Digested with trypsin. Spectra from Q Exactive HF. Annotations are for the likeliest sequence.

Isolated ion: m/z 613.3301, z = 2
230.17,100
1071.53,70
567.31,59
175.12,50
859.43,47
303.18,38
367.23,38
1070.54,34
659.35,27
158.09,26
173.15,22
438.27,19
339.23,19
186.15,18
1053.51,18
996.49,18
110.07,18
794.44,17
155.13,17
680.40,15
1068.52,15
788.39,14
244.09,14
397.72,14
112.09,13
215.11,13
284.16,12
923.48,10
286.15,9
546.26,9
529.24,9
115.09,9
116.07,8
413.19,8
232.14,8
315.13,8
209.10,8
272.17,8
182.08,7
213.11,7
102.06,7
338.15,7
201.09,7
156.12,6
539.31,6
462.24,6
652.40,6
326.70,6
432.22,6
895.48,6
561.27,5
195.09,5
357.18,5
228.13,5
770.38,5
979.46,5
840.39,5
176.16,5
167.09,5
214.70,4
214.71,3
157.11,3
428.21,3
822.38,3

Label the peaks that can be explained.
{"y1 +R": 175.12, "y2 +G": 232.14, "y3 +A": 303.18, "y4 +E": 432.22, "y5 +N": 546.26, "y6 +I": 659.35, "y7 +E": 788.39, "y8 +A": 859.43, "b1 +(+229.16)-H": 367.23, "b2 +A": 438.27, "b3 +E": 567.31, "b4 +I": 680.40, "b5 +N": 794.44, "b5 2+": 397.72, "b6 +E": 923.48, "b6 2+": 462.24, "y1-H2O": 157.11, "y1-NH3": 158.09, "y2-NH3": 215.11, "y3-NH3": 286.15, "y5-NH3": 529.24, "y7-H2O": 770.38, "a1": 339.23, "a3": 539.31, "a4": 652.40, "a6": 895.48, "AE internal": 201.09, "IN internal": 228.13, "NE internal": 244.09, "NEA internal": 315.13, "EIN internal": 357.18, "AEIN internal": 428.21, "imm. E": 102.06, "imm. H": 110.07, "imm. R-NH3": 112.09, "whole tag": 230.17}

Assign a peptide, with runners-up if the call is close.
(+229.16)-HAEINEAGR (0.99)